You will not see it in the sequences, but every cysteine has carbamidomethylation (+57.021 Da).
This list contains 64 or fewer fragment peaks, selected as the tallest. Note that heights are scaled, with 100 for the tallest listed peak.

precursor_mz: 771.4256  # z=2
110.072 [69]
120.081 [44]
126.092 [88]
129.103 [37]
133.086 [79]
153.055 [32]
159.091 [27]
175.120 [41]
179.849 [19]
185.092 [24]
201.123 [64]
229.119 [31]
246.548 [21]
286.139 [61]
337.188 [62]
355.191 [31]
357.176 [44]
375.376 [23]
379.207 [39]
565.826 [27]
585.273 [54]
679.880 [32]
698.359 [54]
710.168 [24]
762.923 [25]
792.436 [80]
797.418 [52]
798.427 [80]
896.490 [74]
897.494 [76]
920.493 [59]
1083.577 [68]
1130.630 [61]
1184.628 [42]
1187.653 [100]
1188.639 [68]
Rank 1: PSK(+42.01)GPLQSVQVFGR
Probability: 0.99
Mods: acetylation on K3
Elemental formula: C69H112N20O20
Mass error: +0.3 ppm
Matched intensity: 38%
Cleavages seen: 7 of 13
Source protein: Small ribosomal subunit protein uS9 (Rps16, P14131)
Location: 2-15
Observed mass: 1540.837 Da
Order not shown by the fragments: P1-S2, P5-L6, S8-V11, F12-G13
Fragment annotation: y1 at 175.12; y3 at 379.21; y7 at 792.44; y8 at 920.49; y10 at 1130.63; y10++ at 565.83; y11 at 1187.65; b2 at 185.09; b3 at 355.19; b3-H2O at 337.19; prec-NH3++ at 762.92; immonium F at 120.08; immonium K(ac)-NH3 at 126.09

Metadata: The sample was taken from Mus musculus. Sample conditions: strain: 3T3-L1; material: differentiating adipocyte cells; extract: acetyl-lysine peptide immunoaffinity enrichment. The sample was digested using trypsin. The spectra were recorded on Q Exactive HF.